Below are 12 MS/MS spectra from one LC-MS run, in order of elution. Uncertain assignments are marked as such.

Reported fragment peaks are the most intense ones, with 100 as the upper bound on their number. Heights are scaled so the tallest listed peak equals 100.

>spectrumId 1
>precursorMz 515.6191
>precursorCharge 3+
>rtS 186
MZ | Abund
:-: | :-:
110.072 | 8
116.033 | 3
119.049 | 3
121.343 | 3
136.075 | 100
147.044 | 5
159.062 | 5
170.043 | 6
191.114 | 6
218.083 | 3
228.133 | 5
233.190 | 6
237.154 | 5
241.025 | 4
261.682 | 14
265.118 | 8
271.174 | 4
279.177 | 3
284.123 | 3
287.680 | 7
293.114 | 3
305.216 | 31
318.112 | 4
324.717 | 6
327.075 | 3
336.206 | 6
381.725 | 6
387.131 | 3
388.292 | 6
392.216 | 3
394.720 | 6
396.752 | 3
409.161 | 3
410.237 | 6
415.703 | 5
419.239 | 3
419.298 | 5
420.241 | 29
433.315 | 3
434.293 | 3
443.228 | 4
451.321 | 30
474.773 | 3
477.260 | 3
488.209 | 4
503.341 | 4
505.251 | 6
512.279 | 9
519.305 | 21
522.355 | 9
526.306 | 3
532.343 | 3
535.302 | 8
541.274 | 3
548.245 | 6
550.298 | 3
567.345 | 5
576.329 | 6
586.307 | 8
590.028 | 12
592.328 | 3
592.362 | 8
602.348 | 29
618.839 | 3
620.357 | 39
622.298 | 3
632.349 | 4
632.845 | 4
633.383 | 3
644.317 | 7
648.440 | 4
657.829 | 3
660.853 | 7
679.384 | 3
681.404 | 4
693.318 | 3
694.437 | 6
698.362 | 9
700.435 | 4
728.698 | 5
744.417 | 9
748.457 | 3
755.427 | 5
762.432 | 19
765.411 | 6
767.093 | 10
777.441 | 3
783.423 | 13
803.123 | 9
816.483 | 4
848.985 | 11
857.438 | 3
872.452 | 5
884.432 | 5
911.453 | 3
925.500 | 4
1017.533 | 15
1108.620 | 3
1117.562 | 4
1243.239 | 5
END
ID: (+304.21)-DVTYEE(-18.01)AK(+304.21), 50% / (+304.21)-DVTYE(-18.01)EAK(+304.21), 40%
These differ only in where the modification sits.
Species: Homo sapiens; Precursor neutral mass: 1543.835 Da
Annotation, assuming the first: 451.321 -> y1 | 522.355 -> y2 | 261.682 -> y2++ | 633.383 -> y3 | 762.432 -> y4 | 381.725 -> y4++ | 925.500 -> y5 | 420.241 -> b1 | 519.305 -> b2 | 620.357 -> b3 | 783.423 -> b4 | 434.293 -> y1-NH3 | 744.417 -> y4-H2O | 602.348 -> b3-H2O | 765.411 -> b4-H2O | 592.362 -> a3 | 755.427 -> a4 | 265.118 -> int. TY | 293.114 -> int. YE | 136.075 -> immonium Y | 305.216 -> intact tag

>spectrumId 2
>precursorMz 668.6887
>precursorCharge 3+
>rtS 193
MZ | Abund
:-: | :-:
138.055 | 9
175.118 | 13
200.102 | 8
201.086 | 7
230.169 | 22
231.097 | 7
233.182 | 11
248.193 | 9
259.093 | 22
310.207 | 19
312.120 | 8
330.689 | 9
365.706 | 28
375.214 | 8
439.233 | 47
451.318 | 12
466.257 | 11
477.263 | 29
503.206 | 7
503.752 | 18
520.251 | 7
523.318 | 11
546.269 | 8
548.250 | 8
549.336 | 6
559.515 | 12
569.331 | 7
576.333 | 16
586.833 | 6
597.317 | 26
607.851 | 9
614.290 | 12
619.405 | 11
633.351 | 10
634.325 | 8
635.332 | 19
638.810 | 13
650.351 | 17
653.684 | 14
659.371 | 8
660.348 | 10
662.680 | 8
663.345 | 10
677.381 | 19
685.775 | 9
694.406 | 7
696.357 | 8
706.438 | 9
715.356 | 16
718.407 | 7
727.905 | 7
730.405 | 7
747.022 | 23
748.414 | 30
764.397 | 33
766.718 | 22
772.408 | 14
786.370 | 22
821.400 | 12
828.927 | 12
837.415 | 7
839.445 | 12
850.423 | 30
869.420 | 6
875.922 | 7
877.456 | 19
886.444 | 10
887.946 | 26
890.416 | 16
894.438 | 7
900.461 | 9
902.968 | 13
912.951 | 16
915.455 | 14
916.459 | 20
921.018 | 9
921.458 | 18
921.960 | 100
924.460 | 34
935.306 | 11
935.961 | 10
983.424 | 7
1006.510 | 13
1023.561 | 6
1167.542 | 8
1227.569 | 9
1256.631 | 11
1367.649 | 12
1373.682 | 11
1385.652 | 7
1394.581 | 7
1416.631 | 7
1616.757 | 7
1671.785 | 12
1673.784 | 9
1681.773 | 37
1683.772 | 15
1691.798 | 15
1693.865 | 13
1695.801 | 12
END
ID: (+304.21)-GDVTAEEAAGASPAK(+304.21) plus a sodium ion in place of a proton (+21.982 Da), site not determined, 90%
Species: Homo sapiens; Precursor neutral mass: 2003.044 Da
Annotation: 451.318 -> y1 | 619.405 -> y3 | 310.207 -> y3++ | 706.438 -> y4 | 1256.631 -> y10 | 764.397 -> y13++ | 477.263 -> b2 | 576.333 -> b3 | 677.381 -> b4 | 748.414 -> b5 | 877.456 -> b6 | 1227.569 -> b10 | 1385.652 -> b12 | 659.371 -> b4-H2O | 730.405 -> b5-H2O | 1367.649 -> b12-H2O | 662.680 -> precursor-H2O+++

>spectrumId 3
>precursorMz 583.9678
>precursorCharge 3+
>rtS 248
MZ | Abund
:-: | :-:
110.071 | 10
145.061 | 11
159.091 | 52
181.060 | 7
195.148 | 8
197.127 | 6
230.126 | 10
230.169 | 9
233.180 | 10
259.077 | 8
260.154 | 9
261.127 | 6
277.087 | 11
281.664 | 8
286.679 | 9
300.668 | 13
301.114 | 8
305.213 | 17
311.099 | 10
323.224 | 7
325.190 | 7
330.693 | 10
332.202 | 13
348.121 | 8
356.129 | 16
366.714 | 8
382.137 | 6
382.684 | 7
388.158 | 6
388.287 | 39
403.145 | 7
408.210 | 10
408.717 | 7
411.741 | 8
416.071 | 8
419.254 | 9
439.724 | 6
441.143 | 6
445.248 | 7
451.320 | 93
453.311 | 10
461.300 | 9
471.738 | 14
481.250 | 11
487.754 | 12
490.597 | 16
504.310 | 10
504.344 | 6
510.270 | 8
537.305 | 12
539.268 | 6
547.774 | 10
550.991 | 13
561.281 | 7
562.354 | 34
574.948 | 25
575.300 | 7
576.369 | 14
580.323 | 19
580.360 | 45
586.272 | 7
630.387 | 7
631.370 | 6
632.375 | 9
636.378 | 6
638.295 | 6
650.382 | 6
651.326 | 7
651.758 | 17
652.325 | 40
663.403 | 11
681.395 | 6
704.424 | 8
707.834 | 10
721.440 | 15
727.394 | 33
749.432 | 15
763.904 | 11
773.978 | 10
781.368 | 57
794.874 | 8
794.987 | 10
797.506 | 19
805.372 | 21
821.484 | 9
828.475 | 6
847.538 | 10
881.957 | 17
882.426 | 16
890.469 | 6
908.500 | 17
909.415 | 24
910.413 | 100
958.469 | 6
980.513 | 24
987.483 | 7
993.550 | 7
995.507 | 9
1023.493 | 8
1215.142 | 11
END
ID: (+304.21)-MTDEEIM(+15.99)EK(+304.21), 99%
Calculated mass: 1748.8822 Da; Share of listed intensity explained: 31%; Species: Homo sapiens; Precursor neutral mass: 1748.882 Da; Order not shown by the fragments: M1-T2
Annotation: 451.320 -> y1 | 580.360 -> y2 | 727.394 -> y3 | 537.305 -> b2 | 652.325 -> b3 | 781.368 -> b4 | 910.413 -> b5 | 1023.493 -> b6 | 562.354 -> y2-H2O | 411.741 -> y4-H2O++ | 305.213 -> intact tag

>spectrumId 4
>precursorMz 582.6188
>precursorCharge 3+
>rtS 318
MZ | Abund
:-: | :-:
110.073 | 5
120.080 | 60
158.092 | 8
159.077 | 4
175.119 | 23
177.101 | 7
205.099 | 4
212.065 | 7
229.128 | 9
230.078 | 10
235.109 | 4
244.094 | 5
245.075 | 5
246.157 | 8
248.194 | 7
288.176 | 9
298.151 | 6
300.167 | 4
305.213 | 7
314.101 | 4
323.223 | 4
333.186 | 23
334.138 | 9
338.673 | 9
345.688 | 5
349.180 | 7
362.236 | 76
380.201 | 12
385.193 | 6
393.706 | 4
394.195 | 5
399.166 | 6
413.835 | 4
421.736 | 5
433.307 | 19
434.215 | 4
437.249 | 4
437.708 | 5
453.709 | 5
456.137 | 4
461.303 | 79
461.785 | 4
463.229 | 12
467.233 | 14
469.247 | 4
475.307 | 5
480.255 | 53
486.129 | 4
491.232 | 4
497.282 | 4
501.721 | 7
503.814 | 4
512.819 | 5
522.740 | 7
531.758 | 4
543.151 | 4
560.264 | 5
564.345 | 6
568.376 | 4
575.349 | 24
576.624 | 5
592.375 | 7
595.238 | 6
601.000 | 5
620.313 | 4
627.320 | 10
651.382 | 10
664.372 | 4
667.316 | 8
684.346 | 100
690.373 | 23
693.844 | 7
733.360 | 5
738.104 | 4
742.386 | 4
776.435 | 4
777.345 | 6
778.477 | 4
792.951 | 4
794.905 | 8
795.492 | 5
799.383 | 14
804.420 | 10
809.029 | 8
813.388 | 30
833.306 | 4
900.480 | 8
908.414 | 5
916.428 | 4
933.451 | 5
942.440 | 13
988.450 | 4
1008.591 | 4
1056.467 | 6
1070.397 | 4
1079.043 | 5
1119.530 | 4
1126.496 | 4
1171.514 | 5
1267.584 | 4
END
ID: (+304.21)-GVNDNEEGFFSAR, 99%
Calculated mass: 1744.8341 Da; Share of listed intensity explained: 64%; Species: Homo sapiens; Precursor neutral mass: 1744.835 Da; Order not shown by the fragments: none
Annotation: 175.119 -> y1 | 246.157 -> y2 | 333.186 -> y3 | 480.255 -> y4 | 627.320 -> y5 | 684.346 -> y6 | 813.388 -> y7 | 942.440 -> y8 | 1056.467 -> y9 | 1171.514 -> y10 | 362.236 -> b1 | 461.303 -> b2 | 575.349 -> b3 | 690.373 -> b4 | 804.420 -> b5 | 933.451 -> b6 | 1119.530 -> b8 | 158.092 -> y1-NH3 | 229.128 -> y2-NH3 | 463.229 -> y4-NH3 | 667.316 -> y6-NH3 | 916.428 -> b6-NH3 | 433.307 -> a2 | 576.624 -> precursor-H2O+++ | 159.077 -> int. SA | 177.101 -> int. GF-CO | 205.099 -> int. GF | 230.078 -> int. ND | 235.109 -> int. FS | 244.094 -> int. NE | 334.138 -> int. EGF | 120.080 -> immonium F | 305.213 -> intact tag

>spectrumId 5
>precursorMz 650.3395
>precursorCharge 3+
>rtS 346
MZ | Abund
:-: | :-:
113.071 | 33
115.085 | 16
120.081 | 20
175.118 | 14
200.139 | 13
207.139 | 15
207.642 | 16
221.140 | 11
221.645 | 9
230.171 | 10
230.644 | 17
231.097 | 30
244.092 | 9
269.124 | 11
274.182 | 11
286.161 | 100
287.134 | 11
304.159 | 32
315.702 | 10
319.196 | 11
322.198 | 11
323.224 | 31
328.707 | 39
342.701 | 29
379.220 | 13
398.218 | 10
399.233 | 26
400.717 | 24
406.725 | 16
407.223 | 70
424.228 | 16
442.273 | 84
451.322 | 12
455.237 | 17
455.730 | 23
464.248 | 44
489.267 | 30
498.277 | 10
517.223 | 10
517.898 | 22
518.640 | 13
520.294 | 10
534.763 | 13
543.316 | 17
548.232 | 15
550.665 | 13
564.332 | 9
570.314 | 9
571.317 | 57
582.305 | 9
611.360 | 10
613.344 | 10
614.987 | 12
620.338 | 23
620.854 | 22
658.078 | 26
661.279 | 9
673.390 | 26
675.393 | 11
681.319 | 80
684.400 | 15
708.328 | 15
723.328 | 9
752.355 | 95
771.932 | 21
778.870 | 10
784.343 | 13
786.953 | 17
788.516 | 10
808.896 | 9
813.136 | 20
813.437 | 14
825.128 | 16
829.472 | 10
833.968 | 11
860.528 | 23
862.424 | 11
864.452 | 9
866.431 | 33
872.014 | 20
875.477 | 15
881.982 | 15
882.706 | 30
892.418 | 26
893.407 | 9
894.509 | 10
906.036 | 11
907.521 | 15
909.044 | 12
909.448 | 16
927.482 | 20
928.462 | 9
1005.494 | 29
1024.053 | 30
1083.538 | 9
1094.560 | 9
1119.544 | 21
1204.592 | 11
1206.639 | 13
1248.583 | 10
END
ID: (+304.21)-HEIEN(+0.98)LRAFTEER, 90%
Calculated mass: 1947.9975 Da; Share of listed intensity explained: 35%; Species: Homo sapiens; Precursor neutral mass: 1947.997 Da; Order not shown by the fragments: L6-R7, F9-E11
Annotation: 175.118 -> y1 | 304.159 -> y2 | 681.319 -> y5 | 752.355 -> y6 | 442.273 -> b1 | 571.317 -> b2 | 286.161 -> b2++ | 684.400 -> b3 | 342.701 -> b3++ | 813.437 -> b4 | 407.223 -> b4++ | 928.462 -> b5 | 287.134 -> y2-NH3 | 517.223 -> y4-NH3 | 1119.544 -> y9-NH3 | 1248.583 -> y10-NH3 | 398.218 -> b4-H2O++ | 455.730 -> b5-H2O++ | 543.316 -> a2 | 120.081 -> immonium F

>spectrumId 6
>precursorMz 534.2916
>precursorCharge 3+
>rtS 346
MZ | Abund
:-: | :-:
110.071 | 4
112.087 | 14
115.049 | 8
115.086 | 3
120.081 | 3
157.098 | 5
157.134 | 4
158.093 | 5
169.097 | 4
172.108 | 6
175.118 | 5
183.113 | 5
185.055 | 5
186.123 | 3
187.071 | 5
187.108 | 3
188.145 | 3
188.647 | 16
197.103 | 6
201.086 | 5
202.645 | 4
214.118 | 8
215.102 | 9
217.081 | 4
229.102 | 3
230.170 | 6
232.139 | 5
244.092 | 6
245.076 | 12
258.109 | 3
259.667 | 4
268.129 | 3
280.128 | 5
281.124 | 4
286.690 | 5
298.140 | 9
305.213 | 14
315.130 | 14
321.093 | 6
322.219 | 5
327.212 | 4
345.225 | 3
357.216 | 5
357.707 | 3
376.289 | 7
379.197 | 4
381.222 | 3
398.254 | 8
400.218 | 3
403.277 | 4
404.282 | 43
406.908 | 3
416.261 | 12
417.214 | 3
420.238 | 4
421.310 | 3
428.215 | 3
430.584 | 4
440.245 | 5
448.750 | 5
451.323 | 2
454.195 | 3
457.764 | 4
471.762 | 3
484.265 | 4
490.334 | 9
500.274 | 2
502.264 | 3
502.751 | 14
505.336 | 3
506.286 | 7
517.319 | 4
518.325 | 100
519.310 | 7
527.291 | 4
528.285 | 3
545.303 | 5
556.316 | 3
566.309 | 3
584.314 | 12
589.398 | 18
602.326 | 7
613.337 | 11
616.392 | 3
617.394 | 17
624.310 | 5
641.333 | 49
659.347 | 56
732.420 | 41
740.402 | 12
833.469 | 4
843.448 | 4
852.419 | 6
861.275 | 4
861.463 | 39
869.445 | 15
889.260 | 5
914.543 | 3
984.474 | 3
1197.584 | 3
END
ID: not identified
Precursor neutral mass: 1599.853 Da

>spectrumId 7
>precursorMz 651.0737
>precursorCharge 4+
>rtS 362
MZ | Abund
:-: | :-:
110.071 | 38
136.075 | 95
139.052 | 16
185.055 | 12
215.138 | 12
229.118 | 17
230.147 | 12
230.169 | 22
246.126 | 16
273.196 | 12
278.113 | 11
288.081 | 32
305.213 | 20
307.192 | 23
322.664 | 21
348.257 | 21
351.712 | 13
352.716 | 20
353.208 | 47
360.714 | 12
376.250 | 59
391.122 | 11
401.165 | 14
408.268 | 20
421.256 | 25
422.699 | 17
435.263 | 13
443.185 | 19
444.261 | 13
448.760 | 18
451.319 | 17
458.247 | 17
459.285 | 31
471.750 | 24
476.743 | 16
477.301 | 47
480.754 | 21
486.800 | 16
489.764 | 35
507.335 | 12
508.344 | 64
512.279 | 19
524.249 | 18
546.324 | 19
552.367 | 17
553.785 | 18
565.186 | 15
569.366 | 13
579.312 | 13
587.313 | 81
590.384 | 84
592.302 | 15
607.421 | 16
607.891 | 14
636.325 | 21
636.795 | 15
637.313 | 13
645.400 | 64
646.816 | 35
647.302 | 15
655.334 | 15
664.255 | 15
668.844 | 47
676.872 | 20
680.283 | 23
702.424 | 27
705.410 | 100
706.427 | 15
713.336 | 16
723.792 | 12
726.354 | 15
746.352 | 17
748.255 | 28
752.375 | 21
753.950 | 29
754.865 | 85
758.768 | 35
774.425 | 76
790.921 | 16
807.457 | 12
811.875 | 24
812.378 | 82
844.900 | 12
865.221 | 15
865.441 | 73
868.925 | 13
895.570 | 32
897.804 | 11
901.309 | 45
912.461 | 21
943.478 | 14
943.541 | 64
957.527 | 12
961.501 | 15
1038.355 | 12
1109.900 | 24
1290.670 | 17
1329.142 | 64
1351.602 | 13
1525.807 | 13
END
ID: (+304.21)-ATLDC(+57.02)LN(+0.98)GDYNVEEGHGK(+304.21), 90%
Calculated mass: 2600.2674 Da; Share of listed intensity explained: 47%; Species: Homo sapiens; Precursor neutral mass: 2600.266 Da; Order not shown by the fragments: N11-V12
Annotation: 451.319 -> y1 | 508.344 -> y2 | 645.400 -> y3 | 702.424 -> y4 | 351.712 -> y4++ | 480.754 -> y6++ | 587.313 -> y8++ | 668.844 -> y9++ | 726.354 -> y10++ | 754.865 -> y11++ | 812.378 -> y12++ | 868.925 -> y13++ | 376.250 -> b1 | 477.301 -> b2 | 590.384 -> b3 | 705.410 -> b4 | 865.441 -> b5 | 943.478 -> y6-NH3 | 471.750 -> y6-H2O++ | 746.352 -> y11-NH3++ | 459.285 -> b2-H2O | 348.257 -> a1 | 646.816 -> precursor-NH3++++ | 215.138 -> int. TL | 229.118 -> int. LD | 278.113 -> int. YN | 288.081 -> int. N(+0.98)GD | 401.165 -> int. LN(+0.98)GD | 110.071 -> immonium H | 136.075 -> immonium Y | 305.213 -> intact tag

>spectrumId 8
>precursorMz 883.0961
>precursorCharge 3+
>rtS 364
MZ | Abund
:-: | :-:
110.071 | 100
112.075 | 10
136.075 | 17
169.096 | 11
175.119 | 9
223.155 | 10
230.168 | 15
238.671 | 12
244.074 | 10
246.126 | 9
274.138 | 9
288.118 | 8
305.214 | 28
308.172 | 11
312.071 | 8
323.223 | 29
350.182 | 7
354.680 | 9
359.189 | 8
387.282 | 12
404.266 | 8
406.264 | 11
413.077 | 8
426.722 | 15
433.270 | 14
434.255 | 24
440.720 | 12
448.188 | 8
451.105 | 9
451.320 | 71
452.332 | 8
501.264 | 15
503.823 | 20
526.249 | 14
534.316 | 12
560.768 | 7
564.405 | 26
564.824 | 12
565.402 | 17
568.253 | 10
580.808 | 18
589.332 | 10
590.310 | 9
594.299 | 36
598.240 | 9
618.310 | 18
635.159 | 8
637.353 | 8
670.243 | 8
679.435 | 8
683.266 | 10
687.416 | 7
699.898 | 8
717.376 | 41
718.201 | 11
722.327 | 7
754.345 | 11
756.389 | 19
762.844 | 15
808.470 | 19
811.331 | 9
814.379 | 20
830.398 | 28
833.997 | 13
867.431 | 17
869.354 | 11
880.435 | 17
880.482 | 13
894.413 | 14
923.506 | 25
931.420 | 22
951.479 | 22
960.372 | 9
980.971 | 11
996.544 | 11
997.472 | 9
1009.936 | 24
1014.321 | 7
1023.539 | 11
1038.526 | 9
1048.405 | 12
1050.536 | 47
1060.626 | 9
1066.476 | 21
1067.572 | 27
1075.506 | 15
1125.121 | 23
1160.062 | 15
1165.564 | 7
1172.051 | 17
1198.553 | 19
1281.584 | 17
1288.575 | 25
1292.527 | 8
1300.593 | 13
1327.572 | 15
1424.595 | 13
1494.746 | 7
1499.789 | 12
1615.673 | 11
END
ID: (+304.21)-EPGEYAVHIM(+15.99)C(+57.02)DDEDIK(+304.21) at M+2, 99%
Calculated mass: 2644.2646 Da; Share of listed intensity explained: 35%; Species: Homo sapiens; Precursor neutral mass: 2646.266 Da (M+2 peak); Order not shown by the fragments: P2-E4, I9-M10
Annotation: 451.320 -> y1 | 564.405 -> y2 | 679.435 -> y3 | 808.470 -> y4 | 923.506 -> y5 | 1038.526 -> y6 | 1198.553 -> y7 | 434.255 -> b1 | 717.376 -> b4 | 880.435 -> b5 | 951.479 -> b6 | 1050.536 -> b7 | 594.299 -> b8++ | 1327.572 -> y8-H2O | 406.264 -> a1 | 308.172 -> int. AVH | 110.071 -> immonium H | 136.075 -> immonium Y | 305.214 -> intact tag

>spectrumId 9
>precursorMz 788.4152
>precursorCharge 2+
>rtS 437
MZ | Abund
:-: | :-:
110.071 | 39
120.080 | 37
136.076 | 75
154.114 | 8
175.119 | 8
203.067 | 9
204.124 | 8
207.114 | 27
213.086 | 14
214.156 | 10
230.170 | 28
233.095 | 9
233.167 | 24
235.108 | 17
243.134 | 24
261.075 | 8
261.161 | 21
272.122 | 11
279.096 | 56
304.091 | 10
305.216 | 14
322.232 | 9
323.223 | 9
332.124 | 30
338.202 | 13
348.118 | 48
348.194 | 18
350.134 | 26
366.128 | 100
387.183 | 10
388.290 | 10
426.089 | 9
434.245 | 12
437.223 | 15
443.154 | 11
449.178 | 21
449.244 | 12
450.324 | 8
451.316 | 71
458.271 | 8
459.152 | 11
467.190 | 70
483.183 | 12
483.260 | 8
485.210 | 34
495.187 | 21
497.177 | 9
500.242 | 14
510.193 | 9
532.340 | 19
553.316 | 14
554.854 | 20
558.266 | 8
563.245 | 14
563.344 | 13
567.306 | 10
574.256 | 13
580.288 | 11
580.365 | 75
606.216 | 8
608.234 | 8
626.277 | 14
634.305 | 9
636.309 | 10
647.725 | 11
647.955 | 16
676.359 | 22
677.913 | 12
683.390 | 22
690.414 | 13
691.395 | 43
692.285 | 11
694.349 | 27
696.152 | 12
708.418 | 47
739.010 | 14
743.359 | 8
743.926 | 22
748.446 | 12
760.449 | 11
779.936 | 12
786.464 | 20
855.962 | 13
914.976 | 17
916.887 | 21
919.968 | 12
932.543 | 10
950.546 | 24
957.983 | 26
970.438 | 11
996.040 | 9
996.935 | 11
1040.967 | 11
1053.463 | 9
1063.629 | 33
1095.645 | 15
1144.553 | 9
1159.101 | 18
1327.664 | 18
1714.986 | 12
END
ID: YDSFIELQEK(+304.21), 99%
Calculated mass: 1574.8153 Da; Share of listed intensity explained: 37%; Species: Homo sapiens; Precursor neutral mass: 1574.816 Da; Order not shown by the fragments: Y1-D2, E6-L7
Annotation: 451.316 -> y1 | 580.365 -> y2 | 708.418 -> y3 | 950.546 -> y5 | 1063.629 -> y6 | 279.096 -> b2 | 366.128 -> b3 | 626.277 -> b5 | 690.414 -> y3-H2O | 691.395 -> y3-NH3 | 932.543 -> y5-H2O | 348.118 -> b3-H2O | 495.187 -> b4-H2O | 332.124 -> int. DSF-H2O | 350.134 -> int. DSF | 120.080 -> immonium F | 136.076 -> immonium Y

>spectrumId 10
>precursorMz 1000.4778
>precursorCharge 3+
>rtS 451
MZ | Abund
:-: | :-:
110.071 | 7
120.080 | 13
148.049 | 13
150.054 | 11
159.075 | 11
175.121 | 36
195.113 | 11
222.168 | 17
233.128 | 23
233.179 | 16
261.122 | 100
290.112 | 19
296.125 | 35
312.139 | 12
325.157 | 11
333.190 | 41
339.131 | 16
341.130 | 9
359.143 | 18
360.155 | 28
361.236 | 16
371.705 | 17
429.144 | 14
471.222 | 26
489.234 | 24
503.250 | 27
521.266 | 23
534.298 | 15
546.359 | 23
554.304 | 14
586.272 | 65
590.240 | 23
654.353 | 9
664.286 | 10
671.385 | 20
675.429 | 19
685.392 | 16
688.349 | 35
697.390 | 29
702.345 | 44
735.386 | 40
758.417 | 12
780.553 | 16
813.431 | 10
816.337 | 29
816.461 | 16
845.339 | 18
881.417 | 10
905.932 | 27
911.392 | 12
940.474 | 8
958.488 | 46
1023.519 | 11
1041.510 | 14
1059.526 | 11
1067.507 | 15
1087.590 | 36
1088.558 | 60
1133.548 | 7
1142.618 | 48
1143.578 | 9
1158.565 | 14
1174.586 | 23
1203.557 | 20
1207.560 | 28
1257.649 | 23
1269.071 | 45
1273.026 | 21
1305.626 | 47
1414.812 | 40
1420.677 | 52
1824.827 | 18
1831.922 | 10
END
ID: (+304.21)-GPPEGSETM(+15.99)PYIDESPTMSPQLSAR at M+2, 70% / (+304.21)-GPPEGSETMP(+15.99)YIDESPTMSPQLSAR at M+2, 10% / another sequence or form, 20%
These differ only in where the modification sits.
Species: Homo sapiens; Precursor neutral mass: 2998.412 Da (M+2 peak)
Annotation, assuming the first: 175.121 -> y1 | 333.190 -> y3 | 671.385 -> y6 | 758.417 -> y7 | 1174.586 -> y11 | 685.392 -> b4 | 958.488 -> b7 | 1059.526 -> b8 | 654.353 -> y6-NH3 | 940.474 -> b7-H2O | 1041.510 -> b8-H2O

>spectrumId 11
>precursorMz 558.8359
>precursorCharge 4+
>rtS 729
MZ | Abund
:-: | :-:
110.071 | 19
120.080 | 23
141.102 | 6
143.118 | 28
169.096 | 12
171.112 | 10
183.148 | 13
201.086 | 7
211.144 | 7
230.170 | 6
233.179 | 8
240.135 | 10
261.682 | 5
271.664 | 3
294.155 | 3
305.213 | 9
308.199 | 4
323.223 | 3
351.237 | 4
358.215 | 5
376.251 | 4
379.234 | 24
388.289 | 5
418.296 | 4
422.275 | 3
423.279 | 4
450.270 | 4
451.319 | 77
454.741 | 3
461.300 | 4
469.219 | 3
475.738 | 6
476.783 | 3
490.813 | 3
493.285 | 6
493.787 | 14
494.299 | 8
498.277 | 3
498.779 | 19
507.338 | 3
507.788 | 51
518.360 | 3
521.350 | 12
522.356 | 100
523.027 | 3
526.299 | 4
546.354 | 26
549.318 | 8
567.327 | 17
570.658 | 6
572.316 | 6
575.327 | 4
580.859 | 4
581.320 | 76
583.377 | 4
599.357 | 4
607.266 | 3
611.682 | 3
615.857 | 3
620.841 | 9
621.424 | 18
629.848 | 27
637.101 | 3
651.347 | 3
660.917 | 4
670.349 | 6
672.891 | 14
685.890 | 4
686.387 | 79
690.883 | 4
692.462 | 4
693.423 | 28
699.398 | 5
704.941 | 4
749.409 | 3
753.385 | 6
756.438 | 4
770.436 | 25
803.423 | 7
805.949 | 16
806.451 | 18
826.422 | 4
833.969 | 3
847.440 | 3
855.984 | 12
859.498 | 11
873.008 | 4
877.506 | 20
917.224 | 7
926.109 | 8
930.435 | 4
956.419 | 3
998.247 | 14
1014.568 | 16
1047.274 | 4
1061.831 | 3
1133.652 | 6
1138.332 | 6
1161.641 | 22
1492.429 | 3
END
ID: (+304.21)-AGIFPSHFPLPAAVAK(+304.21) at M+1, 99%
Calculated mass: 2230.3123 Da; Share of listed intensity explained: 71%; Species: Homo sapiens; Precursor neutral mass: 2231.314 Da (M+1 peak); Order not shown by the fragments: G2-I3, P5-S6, P11-A12
Annotation: 451.319 -> y1 | 522.356 -> y2 | 261.682 -> y2++ | 621.424 -> y3 | 692.462 -> y4 | 376.251 -> b1 | 546.354 -> b3 | 693.423 -> b4 | 877.506 -> b6 | 1014.568 -> b7 | 507.788 -> b7++ | 1161.641 -> b8 | 581.320 -> b8++ | 629.848 -> b9++ | 686.387 -> b10++ | 770.436 -> b12++ | 805.949 -> b13++ | 859.498 -> b6-H2O | 498.779 -> b7-H2O++ | 572.316 -> b8-H2O++ | 620.841 -> b9-H2O++ | 518.360 -> a3 | 141.102 -> int. PA-CO | 143.118 -> int. GI-CO | 169.096 -> int. PA | 171.112 -> int. GI | 183.148 -> int. PL-CO | 211.144 -> int. PL | 240.135 -> int. PAA | 379.234 -> int. PLPA | 450.270 -> int. PLPAA | 469.219 -> int. FPSH | 110.071 -> immonium H | 120.080 -> immonium F | 305.213 -> intact tag | 806.451 -> b13++ M+1

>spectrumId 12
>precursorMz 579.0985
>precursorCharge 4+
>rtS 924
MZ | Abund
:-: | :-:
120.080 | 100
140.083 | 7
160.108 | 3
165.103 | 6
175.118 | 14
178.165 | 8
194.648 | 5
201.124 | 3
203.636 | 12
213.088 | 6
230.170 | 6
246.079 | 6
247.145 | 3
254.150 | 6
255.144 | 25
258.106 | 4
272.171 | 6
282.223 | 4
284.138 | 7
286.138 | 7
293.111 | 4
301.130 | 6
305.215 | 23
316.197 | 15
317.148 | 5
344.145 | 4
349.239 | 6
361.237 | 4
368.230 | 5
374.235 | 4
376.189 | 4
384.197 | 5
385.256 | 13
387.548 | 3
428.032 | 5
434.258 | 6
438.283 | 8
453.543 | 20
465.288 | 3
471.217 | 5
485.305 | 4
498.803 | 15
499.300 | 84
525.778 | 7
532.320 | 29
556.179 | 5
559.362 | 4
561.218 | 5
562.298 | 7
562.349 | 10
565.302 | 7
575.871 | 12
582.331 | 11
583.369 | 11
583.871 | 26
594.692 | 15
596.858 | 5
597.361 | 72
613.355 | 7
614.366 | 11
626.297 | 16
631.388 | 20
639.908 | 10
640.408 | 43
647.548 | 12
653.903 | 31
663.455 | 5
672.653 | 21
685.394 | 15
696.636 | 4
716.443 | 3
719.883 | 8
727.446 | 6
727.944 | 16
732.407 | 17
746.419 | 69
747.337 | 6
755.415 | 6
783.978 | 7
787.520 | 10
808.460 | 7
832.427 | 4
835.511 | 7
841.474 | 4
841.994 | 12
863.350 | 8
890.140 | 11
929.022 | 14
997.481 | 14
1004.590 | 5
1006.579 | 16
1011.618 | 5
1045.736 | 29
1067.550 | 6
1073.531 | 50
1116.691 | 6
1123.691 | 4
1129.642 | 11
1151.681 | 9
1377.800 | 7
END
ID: (+304.21)-EMK(+304.21)PVIFLDVFLPR at M+1, 99%
Calculated mass: 2311.3623 Da; Share of listed intensity explained: 47%; Species: Homo sapiens; Precursor neutral mass: 2312.365 Da (M+1 peak); Order not shown by the fragments: P4-V5
Annotation: 175.118 -> y1 | 272.171 -> y2 | 385.256 -> y3 | 532.320 -> y4 | 631.388 -> y5 | 316.197 -> y5++ | 746.419 -> y6 | 1006.579 -> y8 | 583.369 -> y12+++ | 434.258 -> b1 | 565.302 -> b2 | 499.300 -> b3++ | 597.361 -> b5++ | 653.903 -> b6++ | 727.446 -> b7++ | 783.978 -> b8++ | 255.144 -> y2-NH3 | 368.230 -> y3-NH3 | 614.366 -> y5-NH3 | 247.145 -> int. VF | 685.394 -> int. PVIFLD | 120.080 -> immonium F | 305.215 -> intact tag | 727.944 -> b7++ M+1

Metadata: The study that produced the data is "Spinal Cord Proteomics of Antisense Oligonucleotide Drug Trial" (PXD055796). The material is from Homo sapiens. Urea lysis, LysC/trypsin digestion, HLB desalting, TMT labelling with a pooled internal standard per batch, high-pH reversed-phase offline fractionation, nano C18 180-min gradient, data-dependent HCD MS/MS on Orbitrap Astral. Recorded for this sample: run type: fraction series; material: spinal cord tissue; extract: high-pH reversed-phase peptide fraction; fraction: 49. Proteins were subjected to digestion with trypsin. Note that the data were acquired on Orbitrap Astral with HCD fragmentation.